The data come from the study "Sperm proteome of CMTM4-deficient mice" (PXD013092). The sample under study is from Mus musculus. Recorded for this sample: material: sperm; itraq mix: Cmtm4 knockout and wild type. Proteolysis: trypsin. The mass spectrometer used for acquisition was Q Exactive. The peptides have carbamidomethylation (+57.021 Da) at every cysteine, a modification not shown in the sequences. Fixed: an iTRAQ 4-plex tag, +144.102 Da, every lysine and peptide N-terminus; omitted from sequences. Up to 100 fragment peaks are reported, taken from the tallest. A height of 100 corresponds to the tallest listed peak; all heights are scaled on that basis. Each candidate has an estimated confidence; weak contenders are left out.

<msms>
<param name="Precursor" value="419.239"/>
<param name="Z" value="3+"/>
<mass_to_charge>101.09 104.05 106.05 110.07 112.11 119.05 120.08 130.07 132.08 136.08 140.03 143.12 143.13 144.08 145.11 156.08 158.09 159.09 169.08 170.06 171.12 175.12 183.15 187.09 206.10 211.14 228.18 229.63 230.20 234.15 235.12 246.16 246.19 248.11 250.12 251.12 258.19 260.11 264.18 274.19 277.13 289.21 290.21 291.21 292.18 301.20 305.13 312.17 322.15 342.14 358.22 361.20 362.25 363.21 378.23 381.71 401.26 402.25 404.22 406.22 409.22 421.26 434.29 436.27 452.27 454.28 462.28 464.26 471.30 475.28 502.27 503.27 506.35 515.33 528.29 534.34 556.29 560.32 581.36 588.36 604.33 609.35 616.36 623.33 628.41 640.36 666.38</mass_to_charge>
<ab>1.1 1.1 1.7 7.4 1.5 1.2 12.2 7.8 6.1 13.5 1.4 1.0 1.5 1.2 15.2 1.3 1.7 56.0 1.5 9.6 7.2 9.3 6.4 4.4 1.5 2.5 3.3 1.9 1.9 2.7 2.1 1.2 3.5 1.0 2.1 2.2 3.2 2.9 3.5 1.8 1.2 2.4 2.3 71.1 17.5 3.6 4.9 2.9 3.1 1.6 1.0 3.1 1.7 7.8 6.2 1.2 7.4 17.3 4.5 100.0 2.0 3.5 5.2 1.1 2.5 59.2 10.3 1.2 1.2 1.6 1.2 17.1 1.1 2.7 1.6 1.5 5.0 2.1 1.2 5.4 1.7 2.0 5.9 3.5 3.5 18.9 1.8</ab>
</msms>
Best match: FNPLWYK
Estimated confidence: 99%
Elemental formula: C58[13C]6H90N12[15N]2O12; Calculated mass: 1254.7005 Da; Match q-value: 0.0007; From protein: Ectonucleotide pyrophosphatase/phosphodiesterase family member 1 (Enpp1, P06802); Taxon: Mus musculus; Order not shown by the fragments: none
Labelled peaks: 120.08 imm F | 136.08 imm Y | 145.11 tag ion | 159.09 imm W | 183.15 internal-PL-CO | 211.14 internal-PL | 264.18 a1 | 274.19 y1-NH3 | 291.21 y1 | 292.18 b1 | 312.17 y3-NH3++ | 378.23 a2 | 406.22 b2 | 436.27 y2-H2O | 454.28 y2 | 475.28 a3 | 503.27 b3 | 588.36 a4 | 616.36 b4 | 623.33 y3-NH3 | 640.36 y3